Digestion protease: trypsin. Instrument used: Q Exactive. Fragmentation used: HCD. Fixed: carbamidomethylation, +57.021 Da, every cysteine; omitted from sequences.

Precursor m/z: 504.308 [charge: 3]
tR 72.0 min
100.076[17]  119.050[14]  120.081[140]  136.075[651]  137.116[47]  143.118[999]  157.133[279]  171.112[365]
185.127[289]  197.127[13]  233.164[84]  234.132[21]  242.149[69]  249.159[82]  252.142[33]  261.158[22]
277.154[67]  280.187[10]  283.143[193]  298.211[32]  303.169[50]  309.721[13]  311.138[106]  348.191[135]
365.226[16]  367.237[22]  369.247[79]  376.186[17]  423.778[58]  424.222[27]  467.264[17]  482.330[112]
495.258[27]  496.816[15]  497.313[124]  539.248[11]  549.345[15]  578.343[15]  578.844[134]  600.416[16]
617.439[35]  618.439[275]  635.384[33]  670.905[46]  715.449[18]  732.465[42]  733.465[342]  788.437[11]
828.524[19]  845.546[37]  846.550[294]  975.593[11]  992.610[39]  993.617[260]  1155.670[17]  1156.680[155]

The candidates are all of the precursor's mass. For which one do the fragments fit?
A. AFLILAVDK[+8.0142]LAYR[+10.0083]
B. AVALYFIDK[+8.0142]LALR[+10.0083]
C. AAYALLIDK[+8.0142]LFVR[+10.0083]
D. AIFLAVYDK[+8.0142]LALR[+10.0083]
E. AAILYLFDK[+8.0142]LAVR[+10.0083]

AVALYFIDK[+8.0142]LALR[+10.0083], labeled B.

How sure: high
Peak assignments:
120.081	F immonium
136.075	Y immonium
143.118	a2
171.112	b2
185.127	y1
233.164	internal-FI-CO
242.149	b3
249.159	internal-LY-CO
252.142	internal-DK[+8.0142]
261.158	internal-FI
277.154	internal-LY
283.143	internal-YF-CO
298.211	y2
309.721	y5++
311.138	internal-YF
348.191	internal-ALY
365.226	internal-IDK[+8.0142]
367.237	y6++
369.247	y3
376.186	internal-FID
423.778	y7++
424.222	internal-LYF
482.330	y4
495.258	internal-ALYF
497.313	y8++
539.248	internal-YFID
578.844	y9++
618.439	y5
635.384	y10++
670.905	y11++
715.449	y6-H2O
733.465	y6
846.550	y7
993.617	y8
1156.680	y9